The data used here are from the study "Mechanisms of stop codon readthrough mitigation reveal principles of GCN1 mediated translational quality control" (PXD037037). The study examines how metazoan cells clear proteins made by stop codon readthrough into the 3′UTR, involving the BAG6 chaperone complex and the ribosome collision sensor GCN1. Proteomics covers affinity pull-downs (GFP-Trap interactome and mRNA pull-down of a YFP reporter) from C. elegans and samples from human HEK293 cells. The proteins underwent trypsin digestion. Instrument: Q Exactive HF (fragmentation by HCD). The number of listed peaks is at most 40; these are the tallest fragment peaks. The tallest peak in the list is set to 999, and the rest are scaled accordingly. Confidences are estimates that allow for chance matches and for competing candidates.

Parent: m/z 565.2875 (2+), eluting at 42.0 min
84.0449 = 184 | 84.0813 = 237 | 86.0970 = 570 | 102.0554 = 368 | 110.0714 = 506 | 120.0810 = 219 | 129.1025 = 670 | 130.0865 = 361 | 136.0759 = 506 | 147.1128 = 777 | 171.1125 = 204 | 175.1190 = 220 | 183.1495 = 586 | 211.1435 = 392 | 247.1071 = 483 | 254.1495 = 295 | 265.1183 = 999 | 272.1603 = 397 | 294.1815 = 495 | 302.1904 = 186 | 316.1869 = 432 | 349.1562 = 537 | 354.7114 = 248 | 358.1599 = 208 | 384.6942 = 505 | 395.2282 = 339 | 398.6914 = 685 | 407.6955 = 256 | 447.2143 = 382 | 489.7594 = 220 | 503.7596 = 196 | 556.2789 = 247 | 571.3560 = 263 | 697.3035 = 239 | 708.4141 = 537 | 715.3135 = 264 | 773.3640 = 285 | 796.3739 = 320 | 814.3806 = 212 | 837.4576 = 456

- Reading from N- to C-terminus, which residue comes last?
  That is serine (S).

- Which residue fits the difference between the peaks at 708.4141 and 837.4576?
  With a residue mass of 129.0426, glutamate (E) matches the gap of 129.0435.

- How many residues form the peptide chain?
  Peptide length = 9 residues.

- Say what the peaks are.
  316.1869,y3 +PLS
571.3560,y5 +RV
708.4141,y6 +H
354.7114,y6^2+
837.4576,y7 +E
715.3135,b5
358.1599,b5^2+
814.3806,b6 +V
407.6955,b6^2+
697.3035,b5-18
349.1562,b5-18^2+
796.3739,b6-18
398.6914,b6-18^2+
447.2143,b7-18^2+
503.7596,b8-18^2+
102.0554,a1
265.1183,a2
556.2789,parent-18^2+
183.1495,PL-28 internal
211.1435,PL internal
84.0449,immonium E-18
86.0970,immonium L/I
110.0714,immonium H
136.0759,immonium Y

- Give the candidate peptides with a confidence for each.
  EYEHRVPLS
Posterior probability: 0.99